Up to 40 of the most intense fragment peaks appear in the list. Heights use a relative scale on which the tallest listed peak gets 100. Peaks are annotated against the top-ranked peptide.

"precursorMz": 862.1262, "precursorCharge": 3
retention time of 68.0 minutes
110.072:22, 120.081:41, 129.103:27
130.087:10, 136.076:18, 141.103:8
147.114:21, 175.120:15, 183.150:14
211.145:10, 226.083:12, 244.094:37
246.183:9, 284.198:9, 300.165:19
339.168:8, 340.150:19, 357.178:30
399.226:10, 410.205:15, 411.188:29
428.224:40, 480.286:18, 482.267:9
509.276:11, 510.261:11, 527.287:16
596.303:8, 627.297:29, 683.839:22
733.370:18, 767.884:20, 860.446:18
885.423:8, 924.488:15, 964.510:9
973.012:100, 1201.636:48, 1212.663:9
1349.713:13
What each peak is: 110.072 (Imm-H), 120.081 (Imm-F), 129.103 (y1-18), 130.087 (y1-17), 136.076 (Imm-Y), 147.114 (y1), 183.150 (internal IP-28), 211.145 (internal IP), 226.083 (b2-18), 244.094 (b2), 246.183 (y2), 284.198 (internal LAV), 339.168 (b3-18), 340.150 (b3-17), 357.178 (b3), 399.226 (internal DLAV), 410.205 (b4-18), 411.188 (b4-17), 480.286 (y4), 509.276 (b5-18), 510.261 (b5-17), 527.287 (b5), 924.488 (y16^2+), 964.510 (y17-17^2+), 973.012 (y17^2+), 1212.663 (y10), 1349.713 (y11)
Best hit: QDLAVIPPNSTVHYEVELVSFVK - probable
Formula: C119H186N28O36 | Calculated mass: 2583.3585 Da | Explained intensity: 67% | Cleavages seen: 10 of 22 | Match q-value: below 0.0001 | Observed mass: 2583.357 Da

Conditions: The proteins underwent trypsin digestion. Fragmentation was done with HCD.